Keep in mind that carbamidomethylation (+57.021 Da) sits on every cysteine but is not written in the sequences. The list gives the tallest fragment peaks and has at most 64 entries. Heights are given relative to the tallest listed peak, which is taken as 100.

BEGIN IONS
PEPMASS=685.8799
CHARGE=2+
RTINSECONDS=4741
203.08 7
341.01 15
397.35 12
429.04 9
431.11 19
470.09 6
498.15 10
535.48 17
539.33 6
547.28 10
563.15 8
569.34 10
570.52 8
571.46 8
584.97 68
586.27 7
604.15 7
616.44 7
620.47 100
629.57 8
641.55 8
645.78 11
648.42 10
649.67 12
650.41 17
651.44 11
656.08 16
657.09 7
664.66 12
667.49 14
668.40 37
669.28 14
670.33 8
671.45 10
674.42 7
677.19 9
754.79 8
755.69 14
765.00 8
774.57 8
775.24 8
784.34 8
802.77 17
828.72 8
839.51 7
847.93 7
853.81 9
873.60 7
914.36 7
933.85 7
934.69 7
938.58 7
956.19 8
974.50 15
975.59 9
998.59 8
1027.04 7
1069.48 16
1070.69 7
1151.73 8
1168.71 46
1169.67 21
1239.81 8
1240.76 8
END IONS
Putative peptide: ALIVTADANEAVAL
Match confidence: confident
Not ruled out: none close
Error: -0.0 ppm; Matched intensity: 25%; Bond coverage: 8 of 13; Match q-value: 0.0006; Protein's organism: Bacillus subtilis; Measured neutral mass: 1369.745 Da; Residues whose order the peaks leave open: A1-V4, D7-A8, N9-E10
Ion assignments: 203.08 = y2+ +AL; 616.44 = y6+; 873.60 = y9+ +ADA; 974.50 = y10+ +T; 397.35 = b4+; 498.15 = b5+ +T; 569.34 = b6+ +A; 755.69 = b8+ +DA; 998.59 = b10+ +NE; 1069.48 = b11+ +A; 1168.71 = b12+ +V; 1239.81 = b13+ +A; 784.34 = y8-H2O+; 1151.73 = b12-NH3+; 677.19 = prec-H2O++; 975.59 = y10+ M+1; 1169.67 = b12+ M+1

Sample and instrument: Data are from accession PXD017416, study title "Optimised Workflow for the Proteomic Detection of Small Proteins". Organism(s): Bacillus subtilis subsp. subtilis str. 168. Sample conditions: strain: 168 trp+; material: cells (intracellular proteins); extract: Lys-C digest; method: LTQ Orbitrap Elite, CID. Fragmentation type: CID. The fragment scans are low resolution (about ±0.5 m/z).